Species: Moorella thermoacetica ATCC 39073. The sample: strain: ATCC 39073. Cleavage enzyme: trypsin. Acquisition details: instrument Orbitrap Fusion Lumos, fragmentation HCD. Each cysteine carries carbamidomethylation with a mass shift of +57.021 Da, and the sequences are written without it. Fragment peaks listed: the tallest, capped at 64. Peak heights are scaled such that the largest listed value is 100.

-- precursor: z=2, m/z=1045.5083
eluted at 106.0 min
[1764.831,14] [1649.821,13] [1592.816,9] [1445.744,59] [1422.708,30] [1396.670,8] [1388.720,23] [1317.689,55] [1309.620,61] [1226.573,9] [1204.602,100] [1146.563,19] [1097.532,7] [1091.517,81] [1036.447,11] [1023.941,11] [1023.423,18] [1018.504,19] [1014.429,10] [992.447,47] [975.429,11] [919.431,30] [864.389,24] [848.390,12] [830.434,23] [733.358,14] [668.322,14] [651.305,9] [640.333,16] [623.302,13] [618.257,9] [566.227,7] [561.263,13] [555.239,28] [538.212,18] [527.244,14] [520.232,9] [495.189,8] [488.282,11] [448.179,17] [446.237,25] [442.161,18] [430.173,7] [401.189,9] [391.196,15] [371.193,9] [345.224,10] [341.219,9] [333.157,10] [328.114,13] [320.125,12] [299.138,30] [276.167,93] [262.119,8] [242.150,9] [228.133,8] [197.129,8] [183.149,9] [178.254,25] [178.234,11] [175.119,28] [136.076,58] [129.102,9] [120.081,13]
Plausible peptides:
* LPDDNLIYQVATWDEAAR | 0.90
PTMs: none; Chemical formula: C93H140N24O31; Theoretical neutral mass: 2089.0116 Da; Error: -4.6 ppm; Backbone bonds with an ion: 12 of 17; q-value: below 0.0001
Assigned peaks: 1309.620 y11, 136.076 imm(Y), 919.431 y8, 1422.708 y12, 555.239 b5, 175.119 y1, 446.237 y4, 1146.563 y10, 1018.504 y9, 538.212 b5-NH3, 640.333 a6, 668.322 b6, 527.244 a5, 1764.831 y15, 561.263 y5, 1649.821 y14, 328.114 internal PDD, 848.390 y7, 183.149 a2, 341.219 internal NLI, 651.305 b6-NH3
Likely interfering peptide: YYDGFGAIIVQMNVEDTR/2 at m/z 1045.99, with 276.167 y2, 391.196 y3, 442.161 b3, 864.389 y7, 992.447 y8, 1091.517 y9, 1204.602 y10, 1317.689 y11, 1388.720 y12, 1445.744 y13, 1592.816 y14